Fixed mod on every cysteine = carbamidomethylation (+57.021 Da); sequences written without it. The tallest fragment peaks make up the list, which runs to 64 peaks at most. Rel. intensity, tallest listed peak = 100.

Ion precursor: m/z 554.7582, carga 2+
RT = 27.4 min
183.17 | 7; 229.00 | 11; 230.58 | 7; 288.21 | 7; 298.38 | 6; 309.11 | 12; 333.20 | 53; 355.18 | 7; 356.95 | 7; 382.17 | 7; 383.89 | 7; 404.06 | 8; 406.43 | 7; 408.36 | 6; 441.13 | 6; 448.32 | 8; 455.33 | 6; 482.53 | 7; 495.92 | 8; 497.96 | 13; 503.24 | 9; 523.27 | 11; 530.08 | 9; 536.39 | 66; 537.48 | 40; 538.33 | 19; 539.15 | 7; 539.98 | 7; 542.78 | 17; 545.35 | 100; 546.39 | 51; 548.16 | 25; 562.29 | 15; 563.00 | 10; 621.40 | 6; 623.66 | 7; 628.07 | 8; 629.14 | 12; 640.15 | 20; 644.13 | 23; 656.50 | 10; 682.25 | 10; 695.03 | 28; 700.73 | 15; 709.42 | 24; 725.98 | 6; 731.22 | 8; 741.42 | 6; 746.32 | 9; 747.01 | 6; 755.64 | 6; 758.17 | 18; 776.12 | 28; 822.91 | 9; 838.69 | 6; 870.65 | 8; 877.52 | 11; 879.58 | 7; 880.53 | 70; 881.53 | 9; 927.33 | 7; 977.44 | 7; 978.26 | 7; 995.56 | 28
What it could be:
  IDGNFNDWK, firm, 99%
Modified residues: none
Monoisotopic mass: 1107.4985 Da
Explained intensity: 27%
Bond coverage: 6 of 8
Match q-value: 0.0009
Taxon: Lactiplantibacillus plantarum
Measured neutral mass: 1107.502 Da
Order not fixed by the main ion series: G3-N4, W8-K9
Annotated peaks:
183.17 | 7 <n/a>; 229.00 | 11 <b2>; 230.58 | 7 <n/a>; 288.21 | 7 <n/a>; 298.38 | 6 <n/a>; 309.11 | 12 <n/a>; 333.20 | 53 <y2>; 355.18 | 7 <y5^2+>; 356.95 | 7 <n/a>; 382.17 | 7 <b4-H2O>; 383.89 | 7 <n/a>; 404.06 | 8 <n/a>; 406.43 | 7 <n/a>; 408.36 | 6 <n/a>; 441.13 | 6 <n/a>; 448.32 | 8 <y3>; 455.33 | 6 <n/a>; 482.53 | 7 <n/a>; 495.92 | 8 <n/a>; 497.96 | 13 <n/a>; 503.24 | 9 <n/a>; 523.27 | 11 <n/a>; 530.08 | 9 <n/a>; 536.39 | 66 <n/a>; 537.48 | 40 <n/a>; 538.33 | 19 <n/a>; 539.15 | 7 <n/a>; 539.98 | 7 <n/a>; 542.78 | 17 <n/a>; 545.35 | 100 <n/a>; 546.39 | 51 <n/a>; 548.16 | 25 <n/a>; 562.29 | 15 <y4>; 563.00 | 10 <n/a>; 621.40 | 6 <n/a>; 623.66 | 7 <n/a>; 628.07 | 8 <n/a>; 629.14 | 12 <n/a>; 640.15 | 20 <n/a>; 644.13 | 23 <n/a>; 656.50 | 10 <n/a>; 682.25 | 10 <n/a>; 695.03 | 28 <n/a>; 700.73 | 15 <n/a>; 709.42 | 24 <y5>; 725.98 | 6 <n/a>; 731.22 | 8 <n/a>; 741.42 | 6 <n/a>; 746.32 | 9 <n/a>; 747.01 | 6 <n/a>; 755.64 | 6 <n/a>; 758.17 | 18 <n/a>; 776.12 | 28 <b7>; 822.91 | 9 <n/a>; 838.69 | 6 <n/a>; 870.65 | 8 <n/a>; 877.52 | 11 <n/a>; 879.58 | 7 <n/a>; 880.53 | 70 <y7>; 881.53 | 9 <y7 M+1>; 927.33 | 7 <n/a>; 977.44 | 7 <y8-H2O>; 978.26 | 7 <n/a>; 995.56 | 28 <y8>

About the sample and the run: Sampled organism(s): Lactiplantibacillus plantarum WCFS1. Sample details: strain: WCFS1; material: culture supernatant proteins; medium: chemically defined medium; extract: TCA precipitation, SDS-PAGE gel slices; genotype: lgt deletion mutant; fraction: gel slice 5. Digestion enzyme: trypsin. Fragmentation: CID; instrument: LTQ Orbitrap. The fragment scans are low resolution (about ±0.5 m/z).